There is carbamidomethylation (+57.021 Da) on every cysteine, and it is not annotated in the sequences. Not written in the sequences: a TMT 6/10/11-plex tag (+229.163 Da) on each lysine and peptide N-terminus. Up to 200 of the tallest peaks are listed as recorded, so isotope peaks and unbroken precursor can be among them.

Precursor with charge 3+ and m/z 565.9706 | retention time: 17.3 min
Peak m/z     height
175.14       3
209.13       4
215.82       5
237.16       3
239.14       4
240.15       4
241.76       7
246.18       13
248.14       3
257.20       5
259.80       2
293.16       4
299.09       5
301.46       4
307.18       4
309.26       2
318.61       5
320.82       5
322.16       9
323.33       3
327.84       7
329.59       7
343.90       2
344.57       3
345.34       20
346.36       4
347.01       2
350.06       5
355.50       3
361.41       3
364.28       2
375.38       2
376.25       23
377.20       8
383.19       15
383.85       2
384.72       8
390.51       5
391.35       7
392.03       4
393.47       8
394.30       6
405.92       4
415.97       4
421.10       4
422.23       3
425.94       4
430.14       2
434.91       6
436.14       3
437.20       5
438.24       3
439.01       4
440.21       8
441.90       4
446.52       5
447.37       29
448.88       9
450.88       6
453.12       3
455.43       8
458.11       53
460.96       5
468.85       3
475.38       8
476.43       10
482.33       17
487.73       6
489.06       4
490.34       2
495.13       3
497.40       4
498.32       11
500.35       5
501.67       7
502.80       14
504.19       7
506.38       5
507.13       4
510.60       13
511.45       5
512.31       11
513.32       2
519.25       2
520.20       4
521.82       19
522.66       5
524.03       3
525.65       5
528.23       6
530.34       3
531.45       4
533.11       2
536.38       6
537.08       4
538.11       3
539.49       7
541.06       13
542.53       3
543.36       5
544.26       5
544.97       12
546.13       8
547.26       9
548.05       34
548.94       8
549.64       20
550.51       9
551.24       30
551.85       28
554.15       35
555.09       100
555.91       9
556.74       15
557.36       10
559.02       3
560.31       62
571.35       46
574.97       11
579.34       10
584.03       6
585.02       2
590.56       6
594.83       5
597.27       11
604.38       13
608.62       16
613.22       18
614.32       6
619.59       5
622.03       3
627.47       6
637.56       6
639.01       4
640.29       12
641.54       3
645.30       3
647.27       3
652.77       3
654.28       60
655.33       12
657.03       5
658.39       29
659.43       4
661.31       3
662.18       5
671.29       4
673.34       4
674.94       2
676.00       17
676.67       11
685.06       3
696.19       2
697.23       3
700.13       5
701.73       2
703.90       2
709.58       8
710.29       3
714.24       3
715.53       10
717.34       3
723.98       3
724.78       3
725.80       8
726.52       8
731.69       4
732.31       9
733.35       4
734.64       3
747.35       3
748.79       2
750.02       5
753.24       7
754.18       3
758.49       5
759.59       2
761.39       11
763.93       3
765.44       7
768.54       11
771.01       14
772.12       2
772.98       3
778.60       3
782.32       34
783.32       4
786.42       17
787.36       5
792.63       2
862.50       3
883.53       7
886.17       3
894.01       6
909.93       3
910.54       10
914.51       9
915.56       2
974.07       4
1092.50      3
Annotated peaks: 175.14 y(1) +R, 246.18 y(2) +A, 482.33 y(4) +HV, 597.27 y(5) +D, 654.28 y(6) +G, 782.32 y(7) +Q, 910.54 y(8) +Q, 571.35 b(3) +DIL, 658.39 b(4) +S, 786.42 b(5) +Q, 914.51 b(6) +Q, 521.82 b(7)++ +Q, 725.80 b(11)++, 761.39 b(12)++ +A, 579.34 y(5)-H2O, 440.21 b(2)-H2O, 640.29 b(4)-H2O, 448.88 b(6)-H2O++, 345.34 y(3) or b(1), 458.11 b(6)++ or b(2), 676.67 y(12)++ or b(10)++, 560.31 parent-H2O+++, 655.33 y(6) isotope, 659.43 b(4) isotope, 783.32 y(7) isotope, 787.36 b(5) isotope, 915.56 b(6) isotope
Proposed peptide: DILSQQQGDHVAR
How sure: 99%
Competing matches: n/a
Mods: only the fixed ones; Elemental formula: C68[13C]4H119N22[15N]O24; Monoisotopic mass: 1694.8903 Da; Matched intensity: 30%; Protein match: Calcium-binding and coiled-coil domain-containing protein 1 (Calcoco1, Q8CGU1); Protein positions: 217-229; Organism: Mus musculus; Order not shown by the fragments: D1-L3, H10-V11

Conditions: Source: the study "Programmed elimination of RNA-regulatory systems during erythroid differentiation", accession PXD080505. Species listed for the study: Homo sapiens and Mus musculus. The sample: material: sorted blood reticulocytes; method: TMT multiplexed, SPS-MS3 with FAIMS; fraction: BPRP fraction 12. Proteins were subjected to digestion with trypsin. Fragment ions were generated by CID. Fragment masses are of low resolution, good to about 0.5 m/z.